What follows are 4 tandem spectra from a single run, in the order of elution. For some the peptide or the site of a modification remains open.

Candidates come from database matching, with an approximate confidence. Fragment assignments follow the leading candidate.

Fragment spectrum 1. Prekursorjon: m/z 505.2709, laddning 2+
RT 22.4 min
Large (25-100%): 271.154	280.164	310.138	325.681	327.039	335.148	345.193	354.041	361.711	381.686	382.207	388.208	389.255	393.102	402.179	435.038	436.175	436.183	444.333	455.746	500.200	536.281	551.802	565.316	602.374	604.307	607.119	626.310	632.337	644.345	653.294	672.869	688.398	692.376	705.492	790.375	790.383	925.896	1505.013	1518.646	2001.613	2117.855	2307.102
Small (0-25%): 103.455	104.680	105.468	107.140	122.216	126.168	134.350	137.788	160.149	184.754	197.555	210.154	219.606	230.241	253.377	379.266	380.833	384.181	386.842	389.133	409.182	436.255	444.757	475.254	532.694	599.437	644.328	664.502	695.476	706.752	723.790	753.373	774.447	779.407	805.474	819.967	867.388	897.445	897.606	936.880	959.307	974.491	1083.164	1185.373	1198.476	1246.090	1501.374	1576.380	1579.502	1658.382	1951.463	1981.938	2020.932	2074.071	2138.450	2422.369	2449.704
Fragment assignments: none
Matches: no reliable match

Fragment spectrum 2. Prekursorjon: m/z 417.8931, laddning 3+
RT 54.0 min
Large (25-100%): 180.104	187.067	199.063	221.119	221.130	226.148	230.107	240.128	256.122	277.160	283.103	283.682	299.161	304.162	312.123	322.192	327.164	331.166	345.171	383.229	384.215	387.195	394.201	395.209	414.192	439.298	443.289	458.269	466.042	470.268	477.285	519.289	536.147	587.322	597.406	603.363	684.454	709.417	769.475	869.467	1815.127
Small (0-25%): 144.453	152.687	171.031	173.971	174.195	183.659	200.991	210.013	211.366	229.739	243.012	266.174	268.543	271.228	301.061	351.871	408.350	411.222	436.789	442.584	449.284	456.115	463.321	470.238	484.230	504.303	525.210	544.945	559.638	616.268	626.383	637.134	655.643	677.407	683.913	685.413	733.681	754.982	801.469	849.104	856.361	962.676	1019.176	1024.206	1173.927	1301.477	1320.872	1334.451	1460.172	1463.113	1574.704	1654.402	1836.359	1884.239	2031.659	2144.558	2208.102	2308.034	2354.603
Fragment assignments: none
Matches: unknown

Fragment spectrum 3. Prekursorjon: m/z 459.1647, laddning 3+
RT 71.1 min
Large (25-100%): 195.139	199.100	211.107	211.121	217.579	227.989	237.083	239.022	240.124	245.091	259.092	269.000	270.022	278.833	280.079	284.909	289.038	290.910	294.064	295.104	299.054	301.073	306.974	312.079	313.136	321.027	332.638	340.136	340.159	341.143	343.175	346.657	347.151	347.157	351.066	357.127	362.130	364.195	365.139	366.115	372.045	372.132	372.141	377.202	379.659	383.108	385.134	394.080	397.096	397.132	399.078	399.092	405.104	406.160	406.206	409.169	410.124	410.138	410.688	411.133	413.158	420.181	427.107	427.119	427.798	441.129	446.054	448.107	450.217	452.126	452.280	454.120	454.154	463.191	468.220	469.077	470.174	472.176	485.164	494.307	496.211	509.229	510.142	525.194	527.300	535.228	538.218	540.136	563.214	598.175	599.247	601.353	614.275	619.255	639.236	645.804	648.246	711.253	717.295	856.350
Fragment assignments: none
Matches: unknown

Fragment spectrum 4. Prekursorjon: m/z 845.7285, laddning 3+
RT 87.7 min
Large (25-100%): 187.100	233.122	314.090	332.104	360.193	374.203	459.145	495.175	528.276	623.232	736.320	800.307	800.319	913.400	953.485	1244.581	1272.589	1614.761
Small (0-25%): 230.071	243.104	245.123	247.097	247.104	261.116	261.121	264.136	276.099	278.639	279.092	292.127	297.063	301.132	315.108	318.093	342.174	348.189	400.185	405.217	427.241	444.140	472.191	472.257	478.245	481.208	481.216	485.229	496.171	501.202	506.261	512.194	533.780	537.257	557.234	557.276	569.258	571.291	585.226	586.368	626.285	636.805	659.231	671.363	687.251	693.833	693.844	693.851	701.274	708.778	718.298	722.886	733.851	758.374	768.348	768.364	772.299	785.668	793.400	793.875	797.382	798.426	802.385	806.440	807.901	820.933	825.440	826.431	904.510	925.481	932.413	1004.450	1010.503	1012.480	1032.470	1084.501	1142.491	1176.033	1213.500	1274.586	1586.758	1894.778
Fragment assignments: y5 at 528.276, b3 at 332.104, b4 at 495.175, b5 at 623.232, b6 at 736.320, b17 at 1894.778, b18++ at 1004.450, y19-NH3++ at 1012.480, b6-H2O at 718.298
Matches:
1) DSEYQLPYVLGSAHQGC[+45.9877]LPPFPA (90%)

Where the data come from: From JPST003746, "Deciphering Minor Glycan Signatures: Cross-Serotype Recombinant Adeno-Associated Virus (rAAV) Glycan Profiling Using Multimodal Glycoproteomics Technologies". The study profiles minor glycan signatures in recombinant adeno-associated virus preparations across serotypes using lectin microarrays and LC-MS/MS glycoproteomics. Runs compare Urtica dioica lectin (UDA) single-step protein-level enrichment with UDA protein/glycopeptide dual enrichment around Asp-N digestion, on vectors of different serotypes including empty capsids. Conditions of this sample: organism: adeno-associated virus (recombinant vector); material: purified recombinant AAV vector preparation. Cleaved with Asp-N. Acquired on timsTOF fleX MALDI-2.